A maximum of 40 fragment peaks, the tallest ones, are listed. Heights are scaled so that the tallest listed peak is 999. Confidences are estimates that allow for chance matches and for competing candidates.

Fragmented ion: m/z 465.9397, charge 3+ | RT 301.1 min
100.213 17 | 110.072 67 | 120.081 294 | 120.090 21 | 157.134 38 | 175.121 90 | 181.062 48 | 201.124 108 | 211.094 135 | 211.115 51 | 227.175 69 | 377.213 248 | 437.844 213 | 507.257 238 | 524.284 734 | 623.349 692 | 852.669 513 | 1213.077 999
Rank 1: SQLLFALVFTTR [0.45] or SQILFALVFTTR [0.45]
The I/L forms fit the peaks equally well.
Precursor neutral mass: 1394.797 Da
Fragment assignments for the leading candidate:
* 120.081 = immonium F
* 175.121 = y1
* 227.175 = internal-LL
* 377.213 = y3
* 507.257 = y4-NH3
* 524.284 = y4
* 623.349 = y5

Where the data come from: The study covers Homo sapiens and Toxoplasma gondii RH. Peptides were generated by digestion with trypsin. Measured on Q Exactive HF.